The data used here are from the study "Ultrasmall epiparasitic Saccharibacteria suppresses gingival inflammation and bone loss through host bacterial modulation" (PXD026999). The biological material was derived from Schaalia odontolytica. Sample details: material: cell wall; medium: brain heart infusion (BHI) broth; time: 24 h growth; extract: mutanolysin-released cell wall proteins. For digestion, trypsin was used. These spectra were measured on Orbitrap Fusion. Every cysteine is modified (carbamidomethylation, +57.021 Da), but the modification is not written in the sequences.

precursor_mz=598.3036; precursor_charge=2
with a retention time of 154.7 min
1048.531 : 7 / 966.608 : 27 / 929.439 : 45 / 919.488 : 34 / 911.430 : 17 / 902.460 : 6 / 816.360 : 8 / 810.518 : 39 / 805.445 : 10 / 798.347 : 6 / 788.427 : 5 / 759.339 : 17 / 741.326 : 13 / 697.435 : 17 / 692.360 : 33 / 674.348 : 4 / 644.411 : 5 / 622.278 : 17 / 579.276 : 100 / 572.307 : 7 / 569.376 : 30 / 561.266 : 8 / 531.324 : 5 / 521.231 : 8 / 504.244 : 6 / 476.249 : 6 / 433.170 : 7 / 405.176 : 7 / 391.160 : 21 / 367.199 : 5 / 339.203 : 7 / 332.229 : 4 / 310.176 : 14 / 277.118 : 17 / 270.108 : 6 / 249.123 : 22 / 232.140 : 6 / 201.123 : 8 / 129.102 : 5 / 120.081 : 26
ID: FENLLPGDYK
How sure: almost certain, 99%
Modified residues: none; Formula: C56H82N12O17; Cleavages seen: 6 of 9; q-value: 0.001; Protein: Collagen-binding protein (APY09_01955, A0A0V8RYL5); Residues: 1872-1881; Precursor neutral mass: 1194.593 Da; Stretches of unproven order: P6-D8, Y9-K10
Ion assignments:
m/z 120.08: imm(F)
m/z 129.10: y1-H2O
m/z 249.12: a2
m/z 270.11: internal PGD
m/z 277.12: b2
m/z 310.18: y2
m/z 391.16: b3
m/z 433.17: internal PGDY
m/z 476.25: a4
m/z 504.24: b4
m/z 561.27: y5-H2O
m/z 579.28: y5
m/z 674.35: y6-H2O
m/z 692.36: y6
m/z 805.45: y7
m/z 902.46: y8-NH3
m/z 919.49: y8
m/z 1048.53: y9